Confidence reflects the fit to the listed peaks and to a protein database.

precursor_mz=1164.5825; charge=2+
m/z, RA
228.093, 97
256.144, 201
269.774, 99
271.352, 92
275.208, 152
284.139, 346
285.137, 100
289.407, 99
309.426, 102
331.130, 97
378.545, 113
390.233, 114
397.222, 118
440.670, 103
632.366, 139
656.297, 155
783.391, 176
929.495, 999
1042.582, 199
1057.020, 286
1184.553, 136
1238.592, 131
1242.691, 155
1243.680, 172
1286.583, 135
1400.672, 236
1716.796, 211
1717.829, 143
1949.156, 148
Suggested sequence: SKPWLEDDDSLLPAEIEDKK
How sure: 0.90
Mass error: -1.2 ppm; Bonds covered: 8 of 19; Taxon: Homo sapiens; Peptide ends: one end was not made by the enzyme
What each peak is: {"y8": 929.495, "PW internal": 284.139, "y18(2+)": 1057.020, "y15": 1716.796, "PW-28 internal": 256.144, "y9": 1042.582, "y11": 1242.691, "y2": 275.208, "y5": 632.366, "b11": 1286.583, "PWL internal": 397.222, "y3": 390.233}

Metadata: Sampled organism(s): Homo sapiens. Recorded for this sample: material: retinal pigment epithelium, organelle-enriched fraction; clinical group: early AMD (Minnesota Grading System stage 2). Cleavage enzyme: trypsin. Instrument for these spectra: Orbitrap Fusion Lumos.